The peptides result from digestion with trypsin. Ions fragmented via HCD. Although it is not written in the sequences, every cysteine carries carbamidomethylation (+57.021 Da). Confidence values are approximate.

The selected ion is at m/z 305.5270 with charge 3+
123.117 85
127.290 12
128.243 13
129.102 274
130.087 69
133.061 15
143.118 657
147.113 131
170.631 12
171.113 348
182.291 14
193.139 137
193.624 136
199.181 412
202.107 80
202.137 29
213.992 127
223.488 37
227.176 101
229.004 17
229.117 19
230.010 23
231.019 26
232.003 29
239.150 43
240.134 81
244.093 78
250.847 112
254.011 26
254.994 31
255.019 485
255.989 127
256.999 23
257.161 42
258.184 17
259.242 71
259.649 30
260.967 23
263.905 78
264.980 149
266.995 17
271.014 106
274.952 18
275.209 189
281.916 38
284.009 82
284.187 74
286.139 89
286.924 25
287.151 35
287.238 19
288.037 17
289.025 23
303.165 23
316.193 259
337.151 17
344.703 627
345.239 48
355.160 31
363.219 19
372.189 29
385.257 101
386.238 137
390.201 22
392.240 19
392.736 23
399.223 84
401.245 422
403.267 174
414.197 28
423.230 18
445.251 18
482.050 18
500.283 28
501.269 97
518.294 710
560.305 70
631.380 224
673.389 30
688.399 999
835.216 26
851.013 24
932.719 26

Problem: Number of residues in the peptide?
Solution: The peptide is 8 residues long.

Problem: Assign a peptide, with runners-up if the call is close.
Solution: ILGLDQKK 0.99

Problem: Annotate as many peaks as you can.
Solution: 147.113 = y1, 275.209 = y2, 403.267 = y3, 202.137 = y3²⁺, 518.294 = y4, 259.649 = y4²⁺, 631.380 = y5, 316.193 = y5²⁺, 688.399 = y6, 344.703 = y6²⁺, 401.245 = y7²⁺, 227.176 = b2, 129.102 = y1-H2O, 130.087 = y1-NH3, 258.184 = y2-NH3, 385.257 = y3-H2O, 386.238 = y3-NH3, 193.624 = y3-NH3²⁺, 500.283 = y4-H2O, 501.269 = y4-NH3, 392.240 = y7-H2O²⁺, 392.736 = y7-NH3²⁺, 199.181 = a2, 143.118 = int LG-CO, 171.113 = int LG, 229.117 = int LD, 244.093 = int DQ, 257.161 = int QK, 286.139 = int GLD, 372.189 = int DQK, 399.223 = int LGLD, 414.197 = int GLDQ

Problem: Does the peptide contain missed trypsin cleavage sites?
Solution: 1 (after K7).

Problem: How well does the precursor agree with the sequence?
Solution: With a calculated m/z of 305.5272, the error comes to -0.5 ppm.